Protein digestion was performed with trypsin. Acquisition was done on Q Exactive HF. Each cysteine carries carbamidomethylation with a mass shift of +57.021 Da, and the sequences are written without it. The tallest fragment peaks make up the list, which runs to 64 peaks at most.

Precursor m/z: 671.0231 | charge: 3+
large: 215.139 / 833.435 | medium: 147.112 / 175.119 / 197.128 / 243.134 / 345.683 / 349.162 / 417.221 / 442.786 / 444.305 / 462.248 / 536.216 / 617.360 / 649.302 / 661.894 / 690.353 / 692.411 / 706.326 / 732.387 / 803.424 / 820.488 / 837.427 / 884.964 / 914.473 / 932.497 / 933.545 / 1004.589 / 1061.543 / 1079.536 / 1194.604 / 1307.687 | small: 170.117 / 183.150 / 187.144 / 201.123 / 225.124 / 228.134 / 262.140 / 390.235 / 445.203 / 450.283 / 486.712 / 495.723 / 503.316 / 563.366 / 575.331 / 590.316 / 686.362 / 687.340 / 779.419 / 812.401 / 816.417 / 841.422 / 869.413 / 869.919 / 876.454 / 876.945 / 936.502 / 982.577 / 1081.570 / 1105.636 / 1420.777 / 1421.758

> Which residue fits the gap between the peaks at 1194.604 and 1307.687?
The interval measures 113.083 and matches leucine or isoleucine (L/I), residue mass 113.084.

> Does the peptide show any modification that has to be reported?
No.

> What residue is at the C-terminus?
K, that is, lysine.

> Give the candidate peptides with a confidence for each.
EIPNHILDFVTDNLKDK (99%)

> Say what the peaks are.
147.112: y1, 201.123: int. VT, 215.139: a2, 225.124: b2-H2O, 228.134: int. NL, 243.134: b2, 262.140: y2, 349.162: int. PNH, 390.235: y3, 417.221: y7(2+), 462.248: int. IPNH, 503.316: y4, 575.331: int. PNHIL, 590.316: y15(3+), 617.360: y5, 686.362: b6-H2O, 687.340: b6-NH3, 690.353: int. PNHILD, 732.387: y6, 779.419: y13(2+), 816.417: y7-NH3, 833.435: y7, 876.454: y15-NH3(2+), 884.964: y15(2+), 914.473: b8-H2O, 1061.543: b9-H2O, 1194.604: y10, 1307.687: y11, 1420.777: y12